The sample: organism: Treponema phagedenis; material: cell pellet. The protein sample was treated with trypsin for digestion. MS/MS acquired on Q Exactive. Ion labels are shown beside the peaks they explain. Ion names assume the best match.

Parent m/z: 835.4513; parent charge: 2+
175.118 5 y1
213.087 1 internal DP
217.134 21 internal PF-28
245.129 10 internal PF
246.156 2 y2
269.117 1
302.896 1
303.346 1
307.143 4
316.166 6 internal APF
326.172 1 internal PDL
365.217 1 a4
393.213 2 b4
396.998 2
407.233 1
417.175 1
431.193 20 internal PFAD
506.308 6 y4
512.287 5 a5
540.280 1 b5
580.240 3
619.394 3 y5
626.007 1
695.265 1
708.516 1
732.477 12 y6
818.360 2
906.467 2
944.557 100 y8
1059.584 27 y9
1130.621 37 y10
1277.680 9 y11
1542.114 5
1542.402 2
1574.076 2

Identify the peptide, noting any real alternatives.
(-17.03)-QLAPFADPDLIFIAR (near certain)

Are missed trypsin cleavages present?
Missed sites: 0.

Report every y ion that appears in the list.
y1, y2, y4, y5, y6, y8, y9, y10 and y11.

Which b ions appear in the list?
b4 and b5.

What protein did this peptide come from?
N-acetyltransferase domain-containing protein (FUT82_12740, A0A0B7GXI5, Treponema phagedenis), residues 247 to 261.